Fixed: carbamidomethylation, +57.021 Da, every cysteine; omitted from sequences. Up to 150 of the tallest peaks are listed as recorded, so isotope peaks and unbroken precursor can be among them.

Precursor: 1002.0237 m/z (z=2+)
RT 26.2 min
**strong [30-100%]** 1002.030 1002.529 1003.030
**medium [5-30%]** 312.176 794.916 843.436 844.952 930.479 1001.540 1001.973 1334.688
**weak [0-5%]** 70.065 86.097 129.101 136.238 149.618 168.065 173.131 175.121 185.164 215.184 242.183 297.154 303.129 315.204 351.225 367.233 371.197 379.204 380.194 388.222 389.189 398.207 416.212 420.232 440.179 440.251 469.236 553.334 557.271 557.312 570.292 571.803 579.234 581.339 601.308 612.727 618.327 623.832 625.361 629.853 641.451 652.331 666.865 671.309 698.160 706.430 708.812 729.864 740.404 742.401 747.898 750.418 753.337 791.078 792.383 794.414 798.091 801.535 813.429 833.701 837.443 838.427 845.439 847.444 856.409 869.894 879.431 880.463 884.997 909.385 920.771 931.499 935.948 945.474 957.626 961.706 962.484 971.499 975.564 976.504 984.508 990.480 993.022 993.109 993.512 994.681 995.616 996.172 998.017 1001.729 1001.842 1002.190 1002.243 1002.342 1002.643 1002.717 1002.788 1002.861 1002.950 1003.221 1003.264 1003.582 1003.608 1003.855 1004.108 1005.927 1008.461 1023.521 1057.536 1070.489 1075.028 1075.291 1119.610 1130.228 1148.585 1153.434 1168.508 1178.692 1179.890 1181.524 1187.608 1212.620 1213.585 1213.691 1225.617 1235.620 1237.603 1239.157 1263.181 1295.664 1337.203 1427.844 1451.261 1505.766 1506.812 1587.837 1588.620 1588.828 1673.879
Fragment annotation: y1 (175.121), y2 (312.176), y6 (742.401), y7 (843.436), y8 (930.479), y10 (1148.585), y11 (1235.620), y12 (1334.688), y15 (1587.837), y15(2+) (794.414), y16(2+) (844.952), y18(2+) (945.474), b4 (416.212), b6 (570.292), b15 (1505.766), b3-H2O (297.154), b4-H2O (398.207), b7-NH3 (652.331), b8-H2O (750.418), b9-H2O (837.443), b9-NH3 (838.427), b17-H2O (1673.879), a2 (173.131), prec-H2O(2+) (993.022), prec-NH3(2+) (993.512), int(SNT) (303.129), int(PGVVS) (440.251), P immonium (70.065), L/I immonium (86.097), y15(2+) isotope (794.916), y15 isotope (1588.828)
Candidate: LSNTPGVVSAFSTIMSVHR, 99%
Modified residues: none; Calculated mass: 2002.0306 Da; Precursor error: +1.1 ppm; Share of listed intensity explained: 17%; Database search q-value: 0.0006; Protein's organism: Equus caballus; Neutral mass: 2002.033 Da

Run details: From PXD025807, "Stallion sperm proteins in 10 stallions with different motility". The biological material was derived from Equus caballus. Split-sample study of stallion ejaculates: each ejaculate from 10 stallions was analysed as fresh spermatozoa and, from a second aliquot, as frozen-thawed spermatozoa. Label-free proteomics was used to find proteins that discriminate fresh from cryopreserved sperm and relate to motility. The sample: material: spermatozoa; method: reversed-phase UHPLC, positive ESI, Q-TOF, auto MS/MS, label-free. Proteolysis: trypsin. Fragmentation used: CID.